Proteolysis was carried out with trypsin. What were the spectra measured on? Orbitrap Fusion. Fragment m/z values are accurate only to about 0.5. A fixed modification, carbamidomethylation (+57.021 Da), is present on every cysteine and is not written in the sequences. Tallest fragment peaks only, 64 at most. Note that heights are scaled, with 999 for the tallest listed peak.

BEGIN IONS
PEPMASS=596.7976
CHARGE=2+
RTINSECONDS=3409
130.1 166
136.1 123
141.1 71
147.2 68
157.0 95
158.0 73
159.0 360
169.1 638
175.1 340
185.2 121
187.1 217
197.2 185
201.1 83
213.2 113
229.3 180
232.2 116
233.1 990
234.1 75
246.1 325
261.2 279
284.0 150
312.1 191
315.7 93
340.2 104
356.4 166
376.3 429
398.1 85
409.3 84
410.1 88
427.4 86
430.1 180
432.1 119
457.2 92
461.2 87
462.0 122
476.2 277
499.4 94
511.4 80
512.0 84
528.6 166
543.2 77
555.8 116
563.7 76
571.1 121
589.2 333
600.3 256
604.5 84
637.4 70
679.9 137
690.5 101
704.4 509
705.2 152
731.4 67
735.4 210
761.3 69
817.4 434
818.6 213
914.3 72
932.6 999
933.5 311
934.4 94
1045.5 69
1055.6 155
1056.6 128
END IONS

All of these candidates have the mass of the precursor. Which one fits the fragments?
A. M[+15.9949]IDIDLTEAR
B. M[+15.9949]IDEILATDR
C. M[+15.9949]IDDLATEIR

M[+15.9949]IDIDLTEAR, option A.

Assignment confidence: secure, 99%
Identified fragments: y_1-18 = 157.0, y_1 = 175.1, a_2 = 233.1, y_2 = 246.1, b_2 = 261.2, b_3 = 376.3, y_7^2+ = 409.3, a_4 = 461.2, y_4 = 476.2, y_5 = 589.2, y_6 = 704.4, y_6 isotope = 705.2, y_7 = 817.4, y_7 isotope = 818.6, y_8 = 932.6, y_8 isotope = 933.5, y_9 = 1045.5